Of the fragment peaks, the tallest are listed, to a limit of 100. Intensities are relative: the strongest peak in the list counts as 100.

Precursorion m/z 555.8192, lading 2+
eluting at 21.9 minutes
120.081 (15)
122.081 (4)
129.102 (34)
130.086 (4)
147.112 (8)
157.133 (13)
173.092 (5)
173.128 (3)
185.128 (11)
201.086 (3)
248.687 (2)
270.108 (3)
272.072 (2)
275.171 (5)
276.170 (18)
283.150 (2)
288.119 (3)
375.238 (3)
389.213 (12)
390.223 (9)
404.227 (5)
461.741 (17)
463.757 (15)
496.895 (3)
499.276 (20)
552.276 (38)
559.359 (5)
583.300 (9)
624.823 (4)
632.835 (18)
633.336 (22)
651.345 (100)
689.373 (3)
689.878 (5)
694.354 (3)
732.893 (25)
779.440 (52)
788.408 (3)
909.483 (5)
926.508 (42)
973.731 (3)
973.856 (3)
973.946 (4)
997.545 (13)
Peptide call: LAFKVYNGAK 99%
PTMs: none
Precursor error: +0.5 ppm
Intensity explained: 73%
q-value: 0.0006
Species: Spironucleus salmonicida
Observed mass: 1109.624 Da
Order not shown by the fragments: G8-A9
What each peak is:
147.112 → y1 +K
275.171 → y3 +GA
389.213 → y4 +N
552.276 → y5 +Y
651.345 → y6 +V
779.440 → y7 +K
390.223 → y7^2
926.508 → y8 +F
463.757 → y8^2
997.545 → y9 +A
499.276 → y9^2
185.128 → b2 +LA
559.359 → b5 +FKV
129.102 → y1-H2O
130.086 → y1-NH3
909.483 → y8-NH3
157.133 → a2
276.170 → internal FK
375.238 → internal FKV
120.081 → imm. F

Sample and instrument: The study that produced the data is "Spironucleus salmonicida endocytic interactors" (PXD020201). Sampled organism(s): Spironucleus salmonicida. The sample: extract: native anti-HA co-immunoprecipitation eluate. The sample was digested using trypsin. MS used: Orbitrap Fusion Lumos.